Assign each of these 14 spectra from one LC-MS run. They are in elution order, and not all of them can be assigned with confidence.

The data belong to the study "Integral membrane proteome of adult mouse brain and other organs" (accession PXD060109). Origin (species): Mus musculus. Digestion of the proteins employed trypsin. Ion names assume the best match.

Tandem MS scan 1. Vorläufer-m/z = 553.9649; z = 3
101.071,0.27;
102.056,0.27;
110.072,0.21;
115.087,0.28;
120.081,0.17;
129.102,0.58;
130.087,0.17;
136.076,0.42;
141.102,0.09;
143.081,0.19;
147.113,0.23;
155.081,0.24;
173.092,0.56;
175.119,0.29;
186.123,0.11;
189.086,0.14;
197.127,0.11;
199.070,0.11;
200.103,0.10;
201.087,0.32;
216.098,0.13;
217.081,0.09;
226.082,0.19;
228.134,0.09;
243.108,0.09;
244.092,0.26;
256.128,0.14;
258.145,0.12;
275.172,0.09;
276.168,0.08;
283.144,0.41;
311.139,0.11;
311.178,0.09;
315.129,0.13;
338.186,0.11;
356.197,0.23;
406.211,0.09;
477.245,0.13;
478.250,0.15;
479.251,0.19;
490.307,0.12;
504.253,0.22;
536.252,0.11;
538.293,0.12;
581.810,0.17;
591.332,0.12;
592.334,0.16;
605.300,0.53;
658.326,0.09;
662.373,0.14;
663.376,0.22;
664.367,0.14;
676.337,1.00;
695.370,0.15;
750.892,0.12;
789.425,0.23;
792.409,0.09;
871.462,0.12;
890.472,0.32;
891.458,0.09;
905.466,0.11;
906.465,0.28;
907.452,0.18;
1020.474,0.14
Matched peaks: 175.119: y1 +R, 504.253: y4 +SQN, 605.300: y5 +T, 676.337: y6 +A, 789.425: y7 +I, 890.472: y8 +T, 538.293: y9(2+) +K(cam), 581.810: y10(2+) +S, 695.370: y12(2+) +NI, 143.081: b2 +AA, 871.462: b8, 658.326: y6-H2O, 750.892: y13-NH3(2+), 115.087: a2, 101.071: imm. Q
Call: AAQNISK(cam)TIATSQNR - 0.90
Modifications: carbamidomethylation on K7
Calculated monoisotopic mass: 1658.8700 Da

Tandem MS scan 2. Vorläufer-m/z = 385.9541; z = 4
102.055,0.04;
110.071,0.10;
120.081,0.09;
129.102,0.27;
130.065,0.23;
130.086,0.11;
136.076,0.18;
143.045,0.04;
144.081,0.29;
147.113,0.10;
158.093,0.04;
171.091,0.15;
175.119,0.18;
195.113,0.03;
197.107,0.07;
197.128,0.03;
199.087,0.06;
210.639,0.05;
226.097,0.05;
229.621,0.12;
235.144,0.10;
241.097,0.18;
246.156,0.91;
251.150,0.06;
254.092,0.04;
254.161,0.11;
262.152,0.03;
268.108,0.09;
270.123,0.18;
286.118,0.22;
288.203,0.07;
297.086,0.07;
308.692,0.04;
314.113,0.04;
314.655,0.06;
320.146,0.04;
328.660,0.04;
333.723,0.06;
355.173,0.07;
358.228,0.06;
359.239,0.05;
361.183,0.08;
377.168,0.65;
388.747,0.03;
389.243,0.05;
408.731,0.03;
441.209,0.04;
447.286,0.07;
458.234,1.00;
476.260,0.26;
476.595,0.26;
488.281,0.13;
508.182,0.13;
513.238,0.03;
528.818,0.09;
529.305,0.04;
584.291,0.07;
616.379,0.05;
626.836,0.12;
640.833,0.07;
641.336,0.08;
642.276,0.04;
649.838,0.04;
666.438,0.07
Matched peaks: 175.119: y1 +R, 288.203: y2 +I, 359.239: y3 +A, 488.281: y4 +E, 616.379: y5 +K, 308.692: y5(2+), 358.228: y6(2+) +V, 158.093: y1-NH3, 197.128: b2-H2O, 102.055: imm. E, 110.071: imm. H
Call: TLHETEDVKEAIR - 0.90
Modifications: none
Calculated monoisotopic mass: 1539.7893 Da
Termini: one end was not made by the enzyme

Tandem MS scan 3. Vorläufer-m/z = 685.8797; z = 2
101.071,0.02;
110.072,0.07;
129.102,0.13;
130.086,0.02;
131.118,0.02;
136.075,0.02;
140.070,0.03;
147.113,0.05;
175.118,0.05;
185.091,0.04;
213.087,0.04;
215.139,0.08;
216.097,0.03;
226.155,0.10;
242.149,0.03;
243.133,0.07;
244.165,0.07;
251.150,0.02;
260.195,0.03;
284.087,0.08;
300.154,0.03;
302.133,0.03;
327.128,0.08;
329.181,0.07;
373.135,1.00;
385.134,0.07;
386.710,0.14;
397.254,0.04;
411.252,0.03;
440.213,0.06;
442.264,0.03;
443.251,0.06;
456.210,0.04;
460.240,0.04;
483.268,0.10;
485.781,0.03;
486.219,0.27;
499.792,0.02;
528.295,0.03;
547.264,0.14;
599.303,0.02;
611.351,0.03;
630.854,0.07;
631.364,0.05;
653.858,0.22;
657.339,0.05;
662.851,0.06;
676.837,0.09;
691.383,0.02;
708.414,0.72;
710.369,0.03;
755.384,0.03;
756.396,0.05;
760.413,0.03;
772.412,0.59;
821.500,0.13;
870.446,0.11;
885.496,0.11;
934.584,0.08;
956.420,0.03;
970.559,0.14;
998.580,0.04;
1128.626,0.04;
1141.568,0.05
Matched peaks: 147.113: y1 +K, 760.413: y6, 970.559: y8 +PL, 485.781: y8(2+), 1128.626: y10 +GT, 243.133: b2 +IE, 300.154: b3 +G, 129.102: y1-H2O, 130.086: y1-NH3, 215.139: a2, 101.071: imm. Q
Call: IEGTPLET(fo)VQKK - 0.25; alternatively IEGTPLETVQK(fo)K - 0.10
Positional isomers that this scan does not fully resolve.

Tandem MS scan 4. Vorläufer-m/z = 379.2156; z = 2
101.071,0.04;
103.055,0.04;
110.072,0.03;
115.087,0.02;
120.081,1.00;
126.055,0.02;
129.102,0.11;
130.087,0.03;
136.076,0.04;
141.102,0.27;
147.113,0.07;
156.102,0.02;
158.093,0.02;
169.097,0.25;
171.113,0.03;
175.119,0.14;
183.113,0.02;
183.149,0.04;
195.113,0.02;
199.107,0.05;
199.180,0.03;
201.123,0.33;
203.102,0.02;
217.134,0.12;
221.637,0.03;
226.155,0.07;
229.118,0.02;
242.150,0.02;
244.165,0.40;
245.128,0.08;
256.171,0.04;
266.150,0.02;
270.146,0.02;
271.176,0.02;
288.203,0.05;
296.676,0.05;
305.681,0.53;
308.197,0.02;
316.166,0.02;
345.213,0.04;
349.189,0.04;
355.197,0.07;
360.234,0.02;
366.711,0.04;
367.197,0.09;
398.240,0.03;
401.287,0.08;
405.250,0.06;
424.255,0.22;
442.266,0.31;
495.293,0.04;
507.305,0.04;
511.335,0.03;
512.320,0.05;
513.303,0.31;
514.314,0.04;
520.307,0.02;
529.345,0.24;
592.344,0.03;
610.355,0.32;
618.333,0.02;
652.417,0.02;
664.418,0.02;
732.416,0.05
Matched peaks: 147.113: y1 +K, 244.165: y2 +P, 345.213: y3 +T, 442.266: y4 +P, 221.637: y4(2+), 513.303: y5 +A, 610.355: y6 +P, 305.681: y6(2+), 245.128: b2 +FP, 316.166: b3 +A, 129.102: y1-H2O, 130.087: y1-NH3, 226.155: y2-H2O, 424.255: y4-H2O, 495.293: y5-H2O, 592.344: y6-H2O, 296.676: y6-H2O(2+), 217.134: a2, 141.102: internal PA-CO, 169.097: internal PA, 171.113: internal PT-CO, 199.107: internal PT, 266.150: internal PAP, 270.146: internal APT, 367.197: internal PAPT, 120.081: imm. F
Call: FPAPTPK - 0.99
Modifications: none
Calculated monoisotopic mass: 756.4170 Da
Termini: one end was not made by the enzyme

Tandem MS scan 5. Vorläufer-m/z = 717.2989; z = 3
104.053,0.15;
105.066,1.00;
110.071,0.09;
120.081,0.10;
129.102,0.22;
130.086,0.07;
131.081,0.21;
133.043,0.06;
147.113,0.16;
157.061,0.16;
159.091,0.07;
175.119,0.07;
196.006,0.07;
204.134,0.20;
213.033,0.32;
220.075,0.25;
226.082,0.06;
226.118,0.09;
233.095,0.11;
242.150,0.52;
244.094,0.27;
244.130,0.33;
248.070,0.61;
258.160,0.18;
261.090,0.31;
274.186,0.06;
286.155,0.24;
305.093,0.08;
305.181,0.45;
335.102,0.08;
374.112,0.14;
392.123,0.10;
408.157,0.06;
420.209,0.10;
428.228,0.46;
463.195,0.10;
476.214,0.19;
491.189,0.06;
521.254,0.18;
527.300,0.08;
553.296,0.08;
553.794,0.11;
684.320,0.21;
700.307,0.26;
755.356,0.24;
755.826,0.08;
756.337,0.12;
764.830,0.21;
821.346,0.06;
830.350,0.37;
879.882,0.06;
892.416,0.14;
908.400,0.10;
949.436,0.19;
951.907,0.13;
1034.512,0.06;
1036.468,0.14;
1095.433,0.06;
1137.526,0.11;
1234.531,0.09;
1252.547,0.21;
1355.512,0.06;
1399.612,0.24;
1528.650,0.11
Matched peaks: 147.113: y1 +K, 204.134: y2 +G, 305.181: y3 +T, 420.209: y4 +D, 521.254: y5 +T, 684.320: y6 +Y, 755.356: y7 +A, 892.416: y8 +H, 949.436: y9 +G, 1036.468: y10 +S, 1252.547: y12 +S(fo)T, 1399.612: y13 +F, 700.307: y13(2+), 1528.650: y14 +E, 764.830: y14(2+), 830.350: y15(2+) +M, 879.882: y16(2+) +V, 908.400: y17(2+) +G, 951.907: y18(2+) +S, 248.070: b2 +SC(cam), 335.102: b3 +S, 392.123: b4 +G, 491.189: b5 +V, 129.102: y1-H2O, 130.086: y1-NH3, 1234.531: y12-H2O, 755.826: y14-H2O(2+), 821.346: y15-H2O(2+), 374.112: b4-H2O, 220.075: a2, 463.195: a5, 226.118: internal SGV-H2O, 233.095: internal ME-CO, 244.130: internal SGV, 261.090: internal ME, 305.093: internal C(cam)SG, 408.157: internal MEF, 104.053: imm. M, 110.071: imm. H, 120.081: imm. F, 133.043: imm. C(cam)
Call: SC(cam)SGVMEFS(fo)TSGHAYTDTGK - 0.80; alternatively SC(cam)SGVMEFST(fo)SGHAYTDTGK - 0.05
Positional isomers that this scan does not fully resolve.

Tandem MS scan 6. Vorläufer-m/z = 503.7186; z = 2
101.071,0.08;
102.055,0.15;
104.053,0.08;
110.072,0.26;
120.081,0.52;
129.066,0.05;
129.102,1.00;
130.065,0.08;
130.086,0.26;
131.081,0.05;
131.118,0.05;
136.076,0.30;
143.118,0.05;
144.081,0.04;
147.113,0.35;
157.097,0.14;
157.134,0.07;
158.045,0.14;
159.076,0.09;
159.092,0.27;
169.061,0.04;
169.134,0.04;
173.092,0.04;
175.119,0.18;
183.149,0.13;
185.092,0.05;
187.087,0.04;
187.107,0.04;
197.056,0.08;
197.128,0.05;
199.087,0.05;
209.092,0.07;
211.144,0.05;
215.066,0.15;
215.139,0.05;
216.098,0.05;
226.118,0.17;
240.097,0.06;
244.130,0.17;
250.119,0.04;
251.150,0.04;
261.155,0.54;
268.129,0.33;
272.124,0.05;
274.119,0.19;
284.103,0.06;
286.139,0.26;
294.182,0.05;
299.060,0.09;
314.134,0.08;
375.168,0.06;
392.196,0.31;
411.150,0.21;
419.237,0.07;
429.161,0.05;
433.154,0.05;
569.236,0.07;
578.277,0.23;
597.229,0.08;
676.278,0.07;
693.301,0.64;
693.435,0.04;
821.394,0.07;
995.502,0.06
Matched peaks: 147.113: y1 +K, 261.155: y2 +N, 392.196: y3 +M, 578.277: y4 +W, 693.301: y5 +D, 158.045: b1 +(fo)-E, 215.066: b2 +G, 314.134: b3 +V, 429.161: b4 +D, 129.102: y1-H2O, 130.086: y1-NH3, 244.130: y2-NH3, 375.168: y3-NH3, 676.278: y5-NH3, 197.056: b2-H2O, 411.150: b4-H2O, 597.229: b5-H2O, 286.139: a3, 157.097: internal GV, 272.124: internal GVD, 433.154: internal DWM, 102.055: imm. E, 104.053: imm. M, 159.092: imm. W
Call: (fo)-EGVDWMNK - 0.90
Modifications: formylation on the N-terminus
Calculated monoisotopic mass: 1005.4226 Da

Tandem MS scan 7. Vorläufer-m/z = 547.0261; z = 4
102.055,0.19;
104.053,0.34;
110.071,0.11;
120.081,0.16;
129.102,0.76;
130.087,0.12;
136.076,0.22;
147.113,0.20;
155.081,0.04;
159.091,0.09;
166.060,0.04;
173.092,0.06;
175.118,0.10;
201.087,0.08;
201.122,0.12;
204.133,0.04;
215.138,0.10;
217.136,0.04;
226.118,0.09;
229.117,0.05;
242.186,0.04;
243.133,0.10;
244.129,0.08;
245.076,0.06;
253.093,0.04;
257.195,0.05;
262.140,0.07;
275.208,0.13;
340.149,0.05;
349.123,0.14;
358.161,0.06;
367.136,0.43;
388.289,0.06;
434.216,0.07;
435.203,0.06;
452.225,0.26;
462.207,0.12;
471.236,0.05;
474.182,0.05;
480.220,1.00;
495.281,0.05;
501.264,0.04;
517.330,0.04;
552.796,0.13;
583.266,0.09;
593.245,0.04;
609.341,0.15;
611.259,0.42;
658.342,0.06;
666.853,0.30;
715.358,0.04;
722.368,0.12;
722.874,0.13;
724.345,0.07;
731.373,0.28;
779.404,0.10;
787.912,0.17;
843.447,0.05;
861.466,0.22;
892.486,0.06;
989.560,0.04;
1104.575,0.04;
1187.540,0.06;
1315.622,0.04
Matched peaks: 147.113: y1 +K, 275.208: y2 +K, 388.289: y3 +I, 517.330: y4 +E, 861.466: y7 +SQE, 989.560: y8 +K, 495.281: y8(2+), 1104.575: y9 +D, 552.796: y9(2+), 609.341: y10(2+) +L, 666.853: y11(2+) +D, 731.373: y12(2+) +E, 787.912: y13(2+) +L, 166.060: b1 +(fo)-H, 253.093: b2 +S, 367.136: b3 +N, 480.220: b4 +L, 611.259: b5 +M, 724.345: b6 +L, 129.102: y1-H2O, 130.087: y1-NH3, 257.195: y2-H2O, 843.447: y7-H2O, 658.342: y11-NH3(2+), 722.368: y12-H2O(2+), 779.404: y13-NH3(2+), 349.123: b3-H2O, 462.207: b4-H2O, 593.245: b5-H2O, 452.225: a4, 583.266: a5, 201.122: internal DL-CO, 215.138: internal LE-CO, 229.117: internal DL, 242.186: internal IK, 243.133: internal LE, 244.129: internal DK, 245.076: internal ED, 340.149: internal LED-H2O, 358.161: internal LED, 474.182: internal SQEE, 102.055: imm. E, 104.053: imm. M, 110.071: imm. H, 722.874: y12-H2O(2+) iso1
Call: (fo)-HSNLMLEDLDKSQEEIKK - 0.80; alternatively HS(fo)NLMLEDLDKSQEEIKK - 0.10
Positional isomers that this scan does not fully resolve.

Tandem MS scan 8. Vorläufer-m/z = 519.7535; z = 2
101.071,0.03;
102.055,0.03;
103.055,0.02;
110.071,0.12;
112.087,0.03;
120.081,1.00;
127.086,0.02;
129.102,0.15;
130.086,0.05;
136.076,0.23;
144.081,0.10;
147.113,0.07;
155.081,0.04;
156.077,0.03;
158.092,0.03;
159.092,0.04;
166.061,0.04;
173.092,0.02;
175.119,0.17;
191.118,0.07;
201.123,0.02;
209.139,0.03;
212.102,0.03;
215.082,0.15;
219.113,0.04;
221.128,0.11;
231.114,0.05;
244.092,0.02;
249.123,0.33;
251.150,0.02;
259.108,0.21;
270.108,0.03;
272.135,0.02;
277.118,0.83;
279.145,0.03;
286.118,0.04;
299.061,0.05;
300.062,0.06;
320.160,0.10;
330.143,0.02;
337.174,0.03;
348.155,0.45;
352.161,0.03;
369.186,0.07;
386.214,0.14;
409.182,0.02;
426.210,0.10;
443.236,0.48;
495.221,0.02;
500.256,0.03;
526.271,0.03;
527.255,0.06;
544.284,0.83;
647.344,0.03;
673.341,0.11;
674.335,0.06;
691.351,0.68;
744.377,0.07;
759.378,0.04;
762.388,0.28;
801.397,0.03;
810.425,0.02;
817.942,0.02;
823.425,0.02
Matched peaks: 175.119: y1 +R, 386.214: y3 +PN, 443.236: y4 +G, 544.284: y5 +T, 691.351: y6 +F, 762.388: y7 +A, 277.118: b2 +(fo)-TF, 348.155: b3 +A, 495.221: b4 +F, 158.092: y1-NH3, 272.135: y2-NH3, 369.186: y3-NH3, 426.210: y4-NH3, 526.271: y5-H2O, 527.255: y5-NH3, 673.341: y6-H2O, 337.174: y6-H2O(2+), 744.377: y7-H2O, 259.108: b2-H2O, 330.143: b3-H2O, 102.055: a1, 249.123: a2, 320.160: a3, 127.086: internal GP-CO, 155.081: internal GP, 191.118: internal FA-CO, 212.102: internal PN, 219.113: internal FA, 112.087: imm. R-NH3, 120.081: imm. F
Call: (fo)-TFAFTGPNR - 0.80; alternatively T(fo)FAFTGPNR - 0.05
Positional isomers that this scan does not fully resolve.

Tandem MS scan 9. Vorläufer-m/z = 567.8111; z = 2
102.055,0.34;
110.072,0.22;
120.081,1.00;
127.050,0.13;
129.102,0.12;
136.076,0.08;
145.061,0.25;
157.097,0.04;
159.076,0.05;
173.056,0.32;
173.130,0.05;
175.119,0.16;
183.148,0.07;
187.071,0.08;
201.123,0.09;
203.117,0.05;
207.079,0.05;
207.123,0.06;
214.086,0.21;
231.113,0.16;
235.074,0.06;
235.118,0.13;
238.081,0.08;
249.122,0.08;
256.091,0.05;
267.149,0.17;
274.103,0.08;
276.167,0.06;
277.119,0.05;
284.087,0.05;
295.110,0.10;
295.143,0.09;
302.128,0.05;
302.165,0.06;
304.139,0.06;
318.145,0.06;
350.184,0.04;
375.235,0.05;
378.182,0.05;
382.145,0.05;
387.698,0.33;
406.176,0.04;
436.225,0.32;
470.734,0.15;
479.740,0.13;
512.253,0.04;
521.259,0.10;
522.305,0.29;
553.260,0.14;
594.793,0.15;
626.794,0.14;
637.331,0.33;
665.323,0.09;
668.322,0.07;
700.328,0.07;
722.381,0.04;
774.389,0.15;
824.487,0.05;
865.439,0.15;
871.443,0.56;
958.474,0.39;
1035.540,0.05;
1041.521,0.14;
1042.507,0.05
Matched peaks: 350.184: y3 +PHP, 637.331: y6 +LSS, 865.439: y8 +S(fo)L, 1035.540: y10 +GI, 157.097: b2 +VG, 235.118: y2-H2O, 129.102: a2, 110.072: imm. H
Call: VGIS(fo)LLSSPHP - 0.15; alternatively VGISLLS(fo)SPHP - 0.10; alternatively VGISLLSS(fo)PHP - 0.10
Positional isomers that this scan does not fully resolve.

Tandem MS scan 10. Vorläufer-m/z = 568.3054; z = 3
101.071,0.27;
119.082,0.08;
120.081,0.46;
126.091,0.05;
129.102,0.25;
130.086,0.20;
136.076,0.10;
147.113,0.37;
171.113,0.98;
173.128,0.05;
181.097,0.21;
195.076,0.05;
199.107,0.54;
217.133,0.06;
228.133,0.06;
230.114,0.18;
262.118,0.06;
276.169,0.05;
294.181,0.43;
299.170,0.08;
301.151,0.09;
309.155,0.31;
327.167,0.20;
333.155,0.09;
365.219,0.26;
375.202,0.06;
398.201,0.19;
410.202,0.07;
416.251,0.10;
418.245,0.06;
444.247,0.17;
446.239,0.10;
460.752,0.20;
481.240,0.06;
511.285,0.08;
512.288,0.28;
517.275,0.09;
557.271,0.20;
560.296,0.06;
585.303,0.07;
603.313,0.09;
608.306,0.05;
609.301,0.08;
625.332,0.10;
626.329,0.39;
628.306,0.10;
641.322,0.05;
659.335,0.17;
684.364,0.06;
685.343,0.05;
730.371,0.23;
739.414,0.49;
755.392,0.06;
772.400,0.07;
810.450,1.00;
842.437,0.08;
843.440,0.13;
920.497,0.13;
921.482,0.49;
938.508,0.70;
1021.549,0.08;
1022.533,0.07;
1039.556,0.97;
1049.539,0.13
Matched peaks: 147.113: y1 +K, 444.247: y4 +PAT(fo), 659.335: y6 +SQ, 730.371: y7 +A, 199.107: b2 +TP, 603.313: b6, 129.102: y1-H2O, 130.086: y1-NH3, 641.322: y6-H2O, 181.097: b2-H2O, 294.181: b3-H2O, 585.303: b6-H2O, 842.437: b9-H2O, 171.113: a2, 101.071: imm. Q, 120.081: imm. F
Call: TPIGSFLGSLASQPAT(fo)K - 0.25; alternatively TPIGSFLGSLAS(fo)QPATK - 0.15
Positional isomers that this scan does not fully resolve.

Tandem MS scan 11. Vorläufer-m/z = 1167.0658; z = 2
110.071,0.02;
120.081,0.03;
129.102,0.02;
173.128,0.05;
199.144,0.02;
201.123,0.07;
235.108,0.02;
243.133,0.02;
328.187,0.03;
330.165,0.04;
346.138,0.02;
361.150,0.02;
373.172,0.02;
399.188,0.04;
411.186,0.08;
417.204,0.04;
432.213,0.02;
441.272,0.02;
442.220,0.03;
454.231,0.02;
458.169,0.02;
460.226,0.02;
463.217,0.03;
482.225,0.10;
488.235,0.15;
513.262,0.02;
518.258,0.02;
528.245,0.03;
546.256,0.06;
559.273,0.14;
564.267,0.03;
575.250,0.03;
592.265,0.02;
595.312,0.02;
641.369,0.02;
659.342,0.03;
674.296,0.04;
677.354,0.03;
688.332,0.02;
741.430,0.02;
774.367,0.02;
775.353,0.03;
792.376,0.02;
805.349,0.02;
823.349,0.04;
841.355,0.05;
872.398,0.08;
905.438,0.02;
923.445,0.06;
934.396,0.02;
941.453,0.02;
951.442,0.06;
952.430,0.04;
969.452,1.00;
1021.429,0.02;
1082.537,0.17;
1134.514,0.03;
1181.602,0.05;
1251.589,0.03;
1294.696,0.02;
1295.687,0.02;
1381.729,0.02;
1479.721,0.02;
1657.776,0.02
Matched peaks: 488.235: y4, 559.273: y5 +A, 674.296: y6 +D, 775.353: y7 +T, 872.398: y8 +P, 969.452: y9 +P, 1082.537: y10 +L, 1181.602: y11 +V, 1294.696: y12 +L, 1381.729: y13 +S, 201.123: b2 +SL, 330.165: b3 +E, 417.204: b4 +S, 564.267: b5 +F, 677.354: b6 +L, 792.376: b7 +D, 1251.589: b11, 129.102: y1-H2O, 373.172: y3-H2O, 951.442: y9-H2O, 952.430: y9-NH3, 399.188: b4-H2O, 546.256: b5-H2O, 659.342: b6-H2O, 774.367: b7-H2O, 934.396: b8-H2O, 1021.429: b9-H2O, 1134.514: b10-H2O, 173.128: a2, 235.108: internal SF, 243.133: internal LE, 411.186: internal PPTD, 460.226: internal C(cam)SLV, 463.217: internal SFLD, 482.225: internal PPTDA, 120.081: imm. F
Call: SLESFLDC(cam)SLVLPPTDAPS(fo)EK - 0.85
Modifications: carbamidomethylation on C8 and formylation on S19
Calculated monoisotopic mass: 2332.1144 Da

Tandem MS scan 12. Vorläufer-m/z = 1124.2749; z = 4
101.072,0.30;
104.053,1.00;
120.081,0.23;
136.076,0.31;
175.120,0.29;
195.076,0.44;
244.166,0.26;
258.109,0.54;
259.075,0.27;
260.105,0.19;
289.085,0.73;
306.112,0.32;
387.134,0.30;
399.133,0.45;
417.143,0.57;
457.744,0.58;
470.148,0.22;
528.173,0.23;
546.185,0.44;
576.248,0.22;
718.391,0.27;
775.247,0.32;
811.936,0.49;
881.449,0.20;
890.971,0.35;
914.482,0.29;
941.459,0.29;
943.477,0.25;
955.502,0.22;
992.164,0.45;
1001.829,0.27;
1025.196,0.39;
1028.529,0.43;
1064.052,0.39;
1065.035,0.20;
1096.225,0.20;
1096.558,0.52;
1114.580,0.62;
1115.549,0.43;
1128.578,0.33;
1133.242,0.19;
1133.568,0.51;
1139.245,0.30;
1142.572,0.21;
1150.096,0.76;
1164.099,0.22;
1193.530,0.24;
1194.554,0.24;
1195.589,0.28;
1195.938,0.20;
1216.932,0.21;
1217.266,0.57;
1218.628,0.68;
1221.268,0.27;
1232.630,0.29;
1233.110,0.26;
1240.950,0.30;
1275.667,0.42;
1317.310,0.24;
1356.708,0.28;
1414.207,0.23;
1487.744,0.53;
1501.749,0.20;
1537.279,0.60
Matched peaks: 175.120: y1 +R, 914.482: y8, 457.744: y8(2+), 811.936: y15(2+), 890.971: y17(2+) +GT, 1028.529: y19(2+) +FQ, 1064.052: y20(2+) +A, 1114.580: y21(2+) +T, 1150.096: y22(2+) +A, 1218.628: y23(2+) +H, 1356.708: y25(2+) +YL, 1414.207: y26(2+) +D, 1487.744: y27(2+) +F, 992.164: y27(3+), 1537.279: y28(2+) +V, 1025.196: y28(3+), 1096.225: y30(3+) +NV, 1216.932: y33(3+) +SM(ox)Q, 289.085: b2 +(fo)-EM, 417.143: b3 +Q, 546.185: b4 +E, 775.247: b6 +ND, 399.133: b3-H2O, 528.173: b4-H2O, 258.109: internal QE, 260.105: internal MQ, 306.112: internal ASM(ox), 101.072: imm. Q, 104.053: imm. M, 120.081: imm. F, 136.076: imm. Y, 1096.558: y30(3+) iso1, 1217.266: y33(3+) iso1
Call: (fo)-EMQENDASM(ox)QNVVFDYLHATAFQGTPLAQAVEGPSENVRR - 0.85
Modifications: formylation on the N-terminus and oxidation on M9
Calculated monoisotopic mass: 4493.0652 Da

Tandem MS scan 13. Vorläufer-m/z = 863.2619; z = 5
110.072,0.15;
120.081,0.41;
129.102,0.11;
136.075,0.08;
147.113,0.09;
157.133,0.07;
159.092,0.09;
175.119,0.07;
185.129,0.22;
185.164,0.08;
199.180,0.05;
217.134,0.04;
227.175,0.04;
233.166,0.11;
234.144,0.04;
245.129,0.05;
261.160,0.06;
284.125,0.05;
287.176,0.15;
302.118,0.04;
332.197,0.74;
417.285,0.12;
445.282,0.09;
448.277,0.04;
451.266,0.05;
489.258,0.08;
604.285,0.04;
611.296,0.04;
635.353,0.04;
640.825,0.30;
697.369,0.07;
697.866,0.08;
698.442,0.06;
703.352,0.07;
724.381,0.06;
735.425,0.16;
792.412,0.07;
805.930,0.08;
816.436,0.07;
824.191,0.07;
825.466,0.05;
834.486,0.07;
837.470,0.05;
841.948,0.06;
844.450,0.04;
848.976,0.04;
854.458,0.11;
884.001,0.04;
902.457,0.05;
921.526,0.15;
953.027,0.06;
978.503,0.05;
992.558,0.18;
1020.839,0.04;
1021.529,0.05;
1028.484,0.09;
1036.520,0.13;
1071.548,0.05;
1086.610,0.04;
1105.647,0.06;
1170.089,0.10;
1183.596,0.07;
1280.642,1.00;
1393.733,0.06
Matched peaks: 147.113: y1 +K, 234.144: y2 +S, 448.277: y4 +LT, 735.425: y7 +STV, 834.486: y8 +V, 921.526: y9 +S, 992.558: y10 +A, 1105.647: y11 +L, 884.001: y17(2+), 635.353: y18(3+) +H, 227.175: b2 +LL, 451.266: b4 +SH, 611.296: b5 +C(cam), 724.381: b6 +L, 837.470: b7 +L, 805.930: b14(2+), 854.458: b15(2+) +P, 1071.548: b19(2+), 129.102: y1-H2O, 159.092: y3-H2O(2+), 217.134: b4-H2O(2+), 199.180: a2, 284.125: internal PAD, 332.197: internal FLA, 110.072: imm. H, 120.081: imm. F
Call: LLSHC(cam)LLVTLAS(fo)HHPADFTPAVHASLDKFLASVSTVLTSK - 0.20; alternatively LLSHC(cam)LLVT(fo)LASHHPADFTPAVHASLDKFLASVSTVLTSK - 0.10
Positional isomers that this scan does not fully resolve.

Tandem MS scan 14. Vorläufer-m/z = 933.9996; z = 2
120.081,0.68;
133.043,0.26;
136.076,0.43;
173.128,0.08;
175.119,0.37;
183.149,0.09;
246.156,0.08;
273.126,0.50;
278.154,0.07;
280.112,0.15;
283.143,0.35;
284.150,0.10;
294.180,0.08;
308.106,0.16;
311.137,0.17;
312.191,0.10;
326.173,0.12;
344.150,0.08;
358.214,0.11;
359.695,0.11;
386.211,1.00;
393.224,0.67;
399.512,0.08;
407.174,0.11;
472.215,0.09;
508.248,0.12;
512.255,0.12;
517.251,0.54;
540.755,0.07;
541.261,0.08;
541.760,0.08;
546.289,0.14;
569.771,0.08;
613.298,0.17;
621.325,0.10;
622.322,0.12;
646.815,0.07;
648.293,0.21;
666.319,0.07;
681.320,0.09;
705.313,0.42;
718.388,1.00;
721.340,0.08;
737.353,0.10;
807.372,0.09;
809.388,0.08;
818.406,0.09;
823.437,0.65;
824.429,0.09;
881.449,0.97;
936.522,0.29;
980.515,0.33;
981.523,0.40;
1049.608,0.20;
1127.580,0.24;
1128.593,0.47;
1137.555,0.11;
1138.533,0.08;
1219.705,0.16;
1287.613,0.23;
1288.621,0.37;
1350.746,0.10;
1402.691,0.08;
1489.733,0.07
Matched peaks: 278.154: y2 +MK, 512.255: y4 +YA, 613.298: y5 +T, 823.437: y7 +PL, 936.522: y8 +L, 1049.608: y9 +L, 1219.705: y11 +GL, 1350.746: y12 +M, 273.126: b2 +(fo)-ML, 386.211: b3 +L, 517.251: b4 +M, 648.293: b5 +M, 705.313: b6 +G, 818.406: b7 +L, 358.214: a3, 294.180: internal PLT-H2O, 312.191: internal PLT, 546.289: internal PLTYA, 136.076: imm. Y
Call: (fo)-MLLMMGLLLPLTYAMK - 0.90
Modifications: formylation on the N-terminus
Calculated monoisotopic mass: 1865.9891 Da